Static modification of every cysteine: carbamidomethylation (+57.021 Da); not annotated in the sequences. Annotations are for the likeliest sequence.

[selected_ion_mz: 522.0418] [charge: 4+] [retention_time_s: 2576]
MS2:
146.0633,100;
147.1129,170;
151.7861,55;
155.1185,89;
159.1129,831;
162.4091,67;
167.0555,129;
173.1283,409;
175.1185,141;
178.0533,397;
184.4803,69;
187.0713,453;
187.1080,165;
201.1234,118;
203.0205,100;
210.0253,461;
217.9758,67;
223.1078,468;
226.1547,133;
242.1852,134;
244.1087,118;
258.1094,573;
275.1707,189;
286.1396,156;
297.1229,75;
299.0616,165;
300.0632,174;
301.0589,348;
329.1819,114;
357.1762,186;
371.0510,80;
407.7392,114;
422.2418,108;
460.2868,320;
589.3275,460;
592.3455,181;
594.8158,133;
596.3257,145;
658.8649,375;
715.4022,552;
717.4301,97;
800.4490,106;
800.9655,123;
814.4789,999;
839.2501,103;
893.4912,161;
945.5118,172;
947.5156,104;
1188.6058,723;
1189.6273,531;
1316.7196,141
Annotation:
int(SV-CO) 159.1129
a2 173.1283
y1 175.1185
int(GE) 187.0713
int(SV) 187.1080
b2 201.1234
int(PK) 226.1547
int(LK) 242.1852
int(GW) 244.1087
int(GEA) 258.1094
int(VGE) 286.1396
int(VGEA) 357.1762
y7++ 407.7392
y4 460.2868
y5 589.3275
y10++ 594.8158
y11++ 658.8649
y12++ 715.4022
y6 717.4301
y14++ 800.4490
y7 814.4789
y16++ 893.4912
y8 945.5118
b18-NH3++ 947.5156
y10 1188.6058
y11 1316.7196
Leading candidate: LSVGEAVLKGWMPKETALR
Confidence: confident
PTMs: none | Formula: C94H157N25O26S | Calculated monoisotopic mass: 2084.1452 Da | Bonds covered: 12 of 18 | Neutral mass: 2084.138 Da | Residues whose order the peaks leave open: L1-S2, G4-E5, A6-V7, G10-W11, T16-L18

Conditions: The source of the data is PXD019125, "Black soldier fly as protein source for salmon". The sample was obtained from Salmo salar. The sample: material: skin mucus; time: 7 weeks of feeding. The protein sample was treated with trypsin for digestion. Peptides were fragmented with HCD and the spectra were recorded on Q Exactive.